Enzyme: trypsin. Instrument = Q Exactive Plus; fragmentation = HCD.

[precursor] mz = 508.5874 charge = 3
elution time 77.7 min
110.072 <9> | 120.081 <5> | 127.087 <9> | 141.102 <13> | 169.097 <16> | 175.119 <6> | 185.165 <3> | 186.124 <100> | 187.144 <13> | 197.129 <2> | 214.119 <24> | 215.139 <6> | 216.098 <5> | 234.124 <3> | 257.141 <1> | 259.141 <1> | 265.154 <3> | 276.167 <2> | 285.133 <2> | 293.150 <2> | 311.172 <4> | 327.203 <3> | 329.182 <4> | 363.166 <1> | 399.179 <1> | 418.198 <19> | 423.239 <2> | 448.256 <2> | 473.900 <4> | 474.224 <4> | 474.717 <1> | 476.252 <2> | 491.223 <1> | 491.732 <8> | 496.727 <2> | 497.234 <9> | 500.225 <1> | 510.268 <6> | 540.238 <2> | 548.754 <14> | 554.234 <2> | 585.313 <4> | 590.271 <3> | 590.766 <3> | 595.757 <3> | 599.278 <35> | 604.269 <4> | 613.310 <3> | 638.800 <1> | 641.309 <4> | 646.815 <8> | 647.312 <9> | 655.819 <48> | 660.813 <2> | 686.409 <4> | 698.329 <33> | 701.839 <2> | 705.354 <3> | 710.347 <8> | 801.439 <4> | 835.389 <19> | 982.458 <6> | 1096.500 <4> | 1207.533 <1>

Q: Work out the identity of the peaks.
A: 110.072: immonium H; 120.081: immonium F; 175.119: y1; 186.124: a2; 187.144: int(LT-CO); 197.129: int(LT-H2O); 214.119: b2; 215.139: int(LT); 216.098: int(TN); 257.141: int(FH-CO); 259.141: y2-NH3; 276.167: y2; 285.133: int(FH); 311.172: int(LTN-H2O); 327.203: b3; 329.182: int(LTN); 363.166: int(TNF); 399.179: int(NFH); 418.198: y7²⁺; 423.239: y3; 476.252: int(LTNF); 491.732: y8²⁺; 500.225: int(TNFH); 510.268: y4; 540.238: y9-NH3²⁺; 548.754: y9²⁺; 590.271: y10-H2O²⁺; 590.766: y10-NH3²⁺; 599.278: y10²⁺; 641.309: y5; 646.815: y11-H2O²⁺; 647.312: y11-NH3²⁺; 655.819: y11²⁺; 698.329: y6; 705.354: y12²⁺; 835.389: y7; 982.458: y8; 1096.500: y9

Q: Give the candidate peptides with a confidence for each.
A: NVLTNFHGMSFTR
P(correct): 0.99
Alternative assignments: none found

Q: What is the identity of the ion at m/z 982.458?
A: The ion observed at m/z 982.458 is y8. It represents the last 8 residues (FHGMSFTR), charge 1+.

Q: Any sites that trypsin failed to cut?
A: No missed cleavages.

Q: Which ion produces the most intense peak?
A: m/z 186.124 is identified as a2, representing the first 2 residues (NV), charge 1+, minus CO.

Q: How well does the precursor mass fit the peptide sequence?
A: Calculation gives m/z 508.5856, hence an error of +3.5 ppm.